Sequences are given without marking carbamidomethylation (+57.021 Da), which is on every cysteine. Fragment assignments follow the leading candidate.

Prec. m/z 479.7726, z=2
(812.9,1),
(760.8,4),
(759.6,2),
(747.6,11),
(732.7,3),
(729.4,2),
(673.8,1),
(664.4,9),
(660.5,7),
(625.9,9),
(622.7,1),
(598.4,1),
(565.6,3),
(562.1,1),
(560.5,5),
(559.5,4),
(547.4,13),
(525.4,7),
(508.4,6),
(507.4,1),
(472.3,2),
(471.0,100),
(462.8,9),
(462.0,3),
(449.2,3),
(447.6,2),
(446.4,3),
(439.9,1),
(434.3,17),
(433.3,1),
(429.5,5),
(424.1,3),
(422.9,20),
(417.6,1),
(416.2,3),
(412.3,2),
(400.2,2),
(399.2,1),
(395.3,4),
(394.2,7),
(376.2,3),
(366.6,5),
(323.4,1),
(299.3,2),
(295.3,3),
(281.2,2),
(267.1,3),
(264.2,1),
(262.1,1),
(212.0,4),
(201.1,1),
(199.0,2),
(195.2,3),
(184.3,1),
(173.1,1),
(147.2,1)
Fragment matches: 195.2 (b2-NH3) | 394.2 (b4-H2O) | 412.3 (b4) | 422.9 (y7++) | 434.3 (y3) | 471.0 (precursor-H2O++) | 508.4 (b5-NH3) | 525.4 (b5) | 547.4 (y4) | 660.5 (y5) | 747.6 (y6)
Match: NPSLLPW(+3.99)K (90%)
Modifications: oxidation to kynurenine on W7
Calculated monoisotopic mass: 957.5284 Da
Precursor mass error: +2.4 ppm
Explained intensity: 61%
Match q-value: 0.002
Observed mass: 957.531 Da
Order not fixed by the main ion series: P6-K8

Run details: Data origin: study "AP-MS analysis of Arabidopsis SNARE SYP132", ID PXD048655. Organism: Arabidopsis thaliana. Sample conditions: material: plasma membrane fraction, GFP-trap co-immunoprecipitate. The digest was prepared with trypsin. Recorded with CID fragmentation (instrument: LTQ Orbitrap Elite). Fragment tolerance: 0.5 m/z.